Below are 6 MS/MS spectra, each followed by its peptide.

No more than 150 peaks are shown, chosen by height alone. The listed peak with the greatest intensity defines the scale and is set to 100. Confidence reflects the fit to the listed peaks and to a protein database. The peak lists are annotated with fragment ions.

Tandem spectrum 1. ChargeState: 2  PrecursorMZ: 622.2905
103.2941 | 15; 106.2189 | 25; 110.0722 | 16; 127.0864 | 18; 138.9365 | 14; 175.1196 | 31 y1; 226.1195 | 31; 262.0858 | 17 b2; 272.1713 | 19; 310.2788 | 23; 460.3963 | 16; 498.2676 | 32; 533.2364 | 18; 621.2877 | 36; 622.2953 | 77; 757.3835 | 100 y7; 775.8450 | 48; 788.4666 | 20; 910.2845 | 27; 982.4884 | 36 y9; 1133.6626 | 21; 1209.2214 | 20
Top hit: M[Oxidation]NPQPLADDAR (90%)
Elemental formula: C50H82N16O19S; Intensity explained: 28%; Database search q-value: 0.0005; Order taken from the database: M1-N2, P3-Q4, P5-A10

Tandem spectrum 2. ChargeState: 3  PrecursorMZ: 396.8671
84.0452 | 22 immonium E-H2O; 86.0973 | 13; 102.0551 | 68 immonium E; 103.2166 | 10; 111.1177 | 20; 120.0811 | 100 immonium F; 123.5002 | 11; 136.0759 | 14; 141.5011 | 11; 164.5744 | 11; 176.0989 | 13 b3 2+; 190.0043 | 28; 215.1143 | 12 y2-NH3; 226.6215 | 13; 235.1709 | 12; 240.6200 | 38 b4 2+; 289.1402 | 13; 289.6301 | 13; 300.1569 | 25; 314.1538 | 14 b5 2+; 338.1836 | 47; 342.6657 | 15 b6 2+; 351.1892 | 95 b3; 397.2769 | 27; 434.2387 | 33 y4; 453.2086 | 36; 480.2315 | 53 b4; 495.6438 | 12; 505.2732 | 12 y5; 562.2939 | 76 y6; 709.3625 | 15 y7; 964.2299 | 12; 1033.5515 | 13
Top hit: RGHEFGATTGR (99%)
Elemental formula: C49H77N19O16; Intensity explained: 62%; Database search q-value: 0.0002; Order taken from the database: R1-H3, T8-R11

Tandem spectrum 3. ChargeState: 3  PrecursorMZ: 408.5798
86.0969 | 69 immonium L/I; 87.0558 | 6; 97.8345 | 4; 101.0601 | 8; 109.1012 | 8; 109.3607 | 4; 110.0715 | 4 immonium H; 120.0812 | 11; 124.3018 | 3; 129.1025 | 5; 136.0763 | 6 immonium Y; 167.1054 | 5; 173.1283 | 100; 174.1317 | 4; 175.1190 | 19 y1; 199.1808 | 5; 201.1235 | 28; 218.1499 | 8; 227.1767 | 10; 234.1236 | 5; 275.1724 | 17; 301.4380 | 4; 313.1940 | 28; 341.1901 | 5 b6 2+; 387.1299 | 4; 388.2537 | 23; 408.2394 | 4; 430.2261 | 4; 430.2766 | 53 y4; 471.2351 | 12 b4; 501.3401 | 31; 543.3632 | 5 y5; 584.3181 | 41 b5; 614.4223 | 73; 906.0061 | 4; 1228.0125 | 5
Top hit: LHGYLPIAAIR (99%)
Elemental formula: C58H94N16O13; Intensity explained: 34%; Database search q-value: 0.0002; Order taken from the database: L1-Y4, A8-I10

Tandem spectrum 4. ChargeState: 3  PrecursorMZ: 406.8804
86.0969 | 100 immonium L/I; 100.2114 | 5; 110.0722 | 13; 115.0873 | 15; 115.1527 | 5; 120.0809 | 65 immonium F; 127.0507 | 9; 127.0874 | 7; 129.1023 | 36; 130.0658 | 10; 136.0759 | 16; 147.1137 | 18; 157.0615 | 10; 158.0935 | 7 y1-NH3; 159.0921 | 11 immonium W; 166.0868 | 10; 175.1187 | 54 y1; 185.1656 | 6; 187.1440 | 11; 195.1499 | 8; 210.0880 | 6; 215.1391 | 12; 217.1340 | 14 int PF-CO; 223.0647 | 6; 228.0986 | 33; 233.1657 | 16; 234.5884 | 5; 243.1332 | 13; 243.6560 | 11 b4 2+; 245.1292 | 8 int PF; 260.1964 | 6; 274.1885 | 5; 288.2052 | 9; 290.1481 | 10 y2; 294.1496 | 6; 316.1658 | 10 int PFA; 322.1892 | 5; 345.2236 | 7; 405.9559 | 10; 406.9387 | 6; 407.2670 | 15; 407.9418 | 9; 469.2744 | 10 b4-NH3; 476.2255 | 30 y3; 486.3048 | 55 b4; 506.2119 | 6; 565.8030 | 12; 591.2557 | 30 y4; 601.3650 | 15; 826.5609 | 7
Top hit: LKPFAADWDR (99%)
Elemental formula: C57H83N15O15; Intensity explained: 52%; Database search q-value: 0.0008; Order taken from the database: L1-F4

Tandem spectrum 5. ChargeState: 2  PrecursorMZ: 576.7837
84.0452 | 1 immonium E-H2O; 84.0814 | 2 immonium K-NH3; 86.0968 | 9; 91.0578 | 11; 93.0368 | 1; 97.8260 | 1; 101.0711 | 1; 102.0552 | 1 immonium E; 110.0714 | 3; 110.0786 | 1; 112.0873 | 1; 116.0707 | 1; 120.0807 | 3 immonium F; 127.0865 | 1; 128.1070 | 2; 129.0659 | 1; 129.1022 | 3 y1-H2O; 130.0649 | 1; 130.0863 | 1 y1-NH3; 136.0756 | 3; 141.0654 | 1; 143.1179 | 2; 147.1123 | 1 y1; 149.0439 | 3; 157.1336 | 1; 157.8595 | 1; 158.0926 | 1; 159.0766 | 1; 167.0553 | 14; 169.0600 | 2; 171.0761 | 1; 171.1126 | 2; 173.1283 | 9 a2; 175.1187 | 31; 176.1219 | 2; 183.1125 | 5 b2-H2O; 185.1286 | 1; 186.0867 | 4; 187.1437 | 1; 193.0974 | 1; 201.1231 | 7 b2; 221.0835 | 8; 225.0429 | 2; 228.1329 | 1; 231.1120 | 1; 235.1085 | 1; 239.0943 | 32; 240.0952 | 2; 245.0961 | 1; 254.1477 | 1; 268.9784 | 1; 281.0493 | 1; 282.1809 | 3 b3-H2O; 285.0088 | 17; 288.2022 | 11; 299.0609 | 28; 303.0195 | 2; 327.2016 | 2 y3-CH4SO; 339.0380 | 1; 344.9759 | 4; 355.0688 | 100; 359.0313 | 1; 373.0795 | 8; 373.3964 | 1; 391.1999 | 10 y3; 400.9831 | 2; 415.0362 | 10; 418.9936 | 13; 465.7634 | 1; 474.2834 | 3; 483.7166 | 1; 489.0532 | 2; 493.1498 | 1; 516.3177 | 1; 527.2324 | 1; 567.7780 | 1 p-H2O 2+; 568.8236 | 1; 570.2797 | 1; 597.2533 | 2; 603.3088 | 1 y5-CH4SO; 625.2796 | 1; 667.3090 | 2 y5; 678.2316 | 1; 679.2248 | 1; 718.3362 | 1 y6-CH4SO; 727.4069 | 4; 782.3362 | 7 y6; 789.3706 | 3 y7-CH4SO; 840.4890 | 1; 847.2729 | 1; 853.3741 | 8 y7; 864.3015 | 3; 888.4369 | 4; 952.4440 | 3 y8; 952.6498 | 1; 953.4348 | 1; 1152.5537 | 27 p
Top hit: VTVADFEPM[Oxidation]K (90%)
Elemental formula: C51H81N11O17S; Intensity explained: 21%; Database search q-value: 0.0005; Order taken from the database: V1-T2, F6-E7, P8-M9

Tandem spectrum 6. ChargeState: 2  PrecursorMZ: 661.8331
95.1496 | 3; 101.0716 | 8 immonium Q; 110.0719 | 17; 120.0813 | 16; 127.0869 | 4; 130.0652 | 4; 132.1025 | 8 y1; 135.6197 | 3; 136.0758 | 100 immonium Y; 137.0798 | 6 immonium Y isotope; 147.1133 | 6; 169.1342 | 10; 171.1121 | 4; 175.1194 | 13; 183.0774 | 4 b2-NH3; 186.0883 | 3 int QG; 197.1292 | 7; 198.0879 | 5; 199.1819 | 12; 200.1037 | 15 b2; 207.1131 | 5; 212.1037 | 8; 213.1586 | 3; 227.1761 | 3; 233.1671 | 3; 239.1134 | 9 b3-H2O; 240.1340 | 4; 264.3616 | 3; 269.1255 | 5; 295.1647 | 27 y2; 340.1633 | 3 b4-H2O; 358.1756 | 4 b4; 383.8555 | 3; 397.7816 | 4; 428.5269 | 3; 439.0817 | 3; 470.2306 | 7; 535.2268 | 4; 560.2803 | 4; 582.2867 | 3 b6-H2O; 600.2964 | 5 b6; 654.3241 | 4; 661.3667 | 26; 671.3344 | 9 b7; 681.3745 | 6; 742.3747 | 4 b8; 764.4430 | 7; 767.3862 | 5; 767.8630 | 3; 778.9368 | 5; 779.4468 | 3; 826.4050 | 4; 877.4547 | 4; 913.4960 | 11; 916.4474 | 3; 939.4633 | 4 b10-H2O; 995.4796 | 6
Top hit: AQGTLEAAQSAYL (99%)
Elemental formula: C57H91N15O21; Intensity explained: 46%; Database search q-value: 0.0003; Order taken from the database: A1-Q2, G3-T4, L5-E6, Q9-A11

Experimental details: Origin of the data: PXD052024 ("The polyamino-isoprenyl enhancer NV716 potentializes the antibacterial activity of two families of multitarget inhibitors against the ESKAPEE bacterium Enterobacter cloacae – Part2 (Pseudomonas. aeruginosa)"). The sample is from Pseudomonas aeruginosa BWHPSA046. Digest: trypsin. The instrument in this experiment was Q Exactive Plus. These are deconvoluted peaks, so an ion of higher charge, the precursor included, can appear at its 1+ m/z.